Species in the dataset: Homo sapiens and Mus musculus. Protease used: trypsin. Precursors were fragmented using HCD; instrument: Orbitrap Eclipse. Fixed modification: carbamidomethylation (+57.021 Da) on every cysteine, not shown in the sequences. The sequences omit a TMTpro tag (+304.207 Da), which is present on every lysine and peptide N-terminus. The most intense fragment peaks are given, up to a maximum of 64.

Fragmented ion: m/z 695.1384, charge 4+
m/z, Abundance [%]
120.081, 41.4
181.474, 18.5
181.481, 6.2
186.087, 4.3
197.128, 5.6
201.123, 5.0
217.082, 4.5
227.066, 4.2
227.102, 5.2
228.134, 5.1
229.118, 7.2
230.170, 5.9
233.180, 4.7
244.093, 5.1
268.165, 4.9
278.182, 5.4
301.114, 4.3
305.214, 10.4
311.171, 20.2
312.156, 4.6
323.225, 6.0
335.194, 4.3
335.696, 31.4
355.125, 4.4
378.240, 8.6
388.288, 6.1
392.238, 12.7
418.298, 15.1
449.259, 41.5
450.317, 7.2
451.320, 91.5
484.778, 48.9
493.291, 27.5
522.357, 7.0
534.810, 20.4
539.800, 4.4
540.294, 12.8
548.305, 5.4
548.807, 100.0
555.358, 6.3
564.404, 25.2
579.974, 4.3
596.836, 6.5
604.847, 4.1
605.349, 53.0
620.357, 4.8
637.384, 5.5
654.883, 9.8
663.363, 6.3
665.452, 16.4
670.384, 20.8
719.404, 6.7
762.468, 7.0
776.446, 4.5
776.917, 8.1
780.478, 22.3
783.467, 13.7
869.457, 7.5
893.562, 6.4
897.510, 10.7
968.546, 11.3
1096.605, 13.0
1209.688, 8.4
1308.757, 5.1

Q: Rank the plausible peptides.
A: LHDINAQLVEDQGFLDTLK (near certain)

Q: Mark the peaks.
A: 120.081 imm F, 186.087 NA internal, 201.123 DI-CO internal, 217.082 DT internal, 228.134 IN internal, 229.118 DI internal, 244.093 DQ internal, 278.182 b2 2+, 301.114 DQG internal, 305.214 tag ion, 335.696 b3 2+, 392.238 b4 2+, 418.298 b1, 449.259 b5 2+, 451.320 y1, 484.778 b6 2+, 539.800 b7-H2O 2+, 540.294 b7-NH3 2+, 548.807 b7 2+, 555.358 b2, 564.404 y2, 596.836 b8-NH3 2+, 604.847 y8-NH3 2+, 605.349 b8 2+, 654.883 b9 2+, 665.452 y3, 670.384 b3, 719.404 b10 2+, 762.468 y4-H2O, 776.917 b11 2+, 780.478 y4, 783.467 b4, 869.457 b13 2+, 893.562 y5, 897.510 b5, 968.546 b6, 1096.605 b7, 1209.688 b8, 1308.757 b9

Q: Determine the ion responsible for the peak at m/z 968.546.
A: Ion b6 is the peak at m/z 968.546: the first 6 residues (LHDINA), charge 1+.

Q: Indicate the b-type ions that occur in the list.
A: b1, b2, b3, b4, b5, b6, b7, b8, b9, b10, b11 and b13.

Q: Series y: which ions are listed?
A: y1, y2, y3, y4 and y5.